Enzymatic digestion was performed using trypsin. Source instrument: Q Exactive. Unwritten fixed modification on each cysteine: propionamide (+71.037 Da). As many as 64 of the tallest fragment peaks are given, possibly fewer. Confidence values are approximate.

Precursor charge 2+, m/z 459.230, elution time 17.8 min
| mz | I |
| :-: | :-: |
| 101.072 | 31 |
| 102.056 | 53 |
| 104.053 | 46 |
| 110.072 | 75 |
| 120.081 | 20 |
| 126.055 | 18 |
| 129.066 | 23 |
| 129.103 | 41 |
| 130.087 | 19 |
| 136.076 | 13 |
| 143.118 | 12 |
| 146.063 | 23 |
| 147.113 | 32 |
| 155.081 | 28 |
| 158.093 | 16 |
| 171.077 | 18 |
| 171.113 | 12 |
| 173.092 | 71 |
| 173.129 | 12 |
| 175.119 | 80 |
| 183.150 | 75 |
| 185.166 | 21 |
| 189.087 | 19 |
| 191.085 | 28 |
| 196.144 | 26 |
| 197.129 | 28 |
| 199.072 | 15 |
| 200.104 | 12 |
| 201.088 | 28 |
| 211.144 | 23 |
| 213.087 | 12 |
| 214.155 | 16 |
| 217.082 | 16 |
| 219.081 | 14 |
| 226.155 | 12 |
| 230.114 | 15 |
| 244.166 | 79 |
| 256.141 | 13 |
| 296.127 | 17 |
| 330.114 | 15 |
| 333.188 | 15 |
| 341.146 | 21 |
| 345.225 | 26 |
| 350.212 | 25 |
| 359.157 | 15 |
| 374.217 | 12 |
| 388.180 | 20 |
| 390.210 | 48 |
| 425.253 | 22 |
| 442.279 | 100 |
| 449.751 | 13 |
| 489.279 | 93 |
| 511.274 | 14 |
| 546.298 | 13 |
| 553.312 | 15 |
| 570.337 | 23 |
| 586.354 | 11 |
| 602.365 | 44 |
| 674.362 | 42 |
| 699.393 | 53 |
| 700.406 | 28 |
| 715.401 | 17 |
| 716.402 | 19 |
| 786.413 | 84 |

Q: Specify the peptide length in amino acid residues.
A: Residue count: 8.

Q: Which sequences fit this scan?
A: MSEQPGIR
Confidence in the match: 99%
Not ruled out: nothing close

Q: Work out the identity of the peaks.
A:
  442.279 y4
  786.413 y7
  175.119 y1
  102.056 imm E
  104.053 imm M
  101.072 imm Q
  191.085 a2
  345.225 y3
  570.337 y5
  425.253 y4-NH3
  158.093 y1-NH3
  553.312 y5-NH3
  330.114 b3-H2O
  219.081 b2

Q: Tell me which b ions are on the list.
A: b2.

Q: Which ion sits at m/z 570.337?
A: The ion y5 accounts for m/z 570.337: the last 5 residues (QPGIR), charge 1+.

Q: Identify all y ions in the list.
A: y1, y3, y4, y5 and y7.

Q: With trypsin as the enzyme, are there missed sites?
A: No.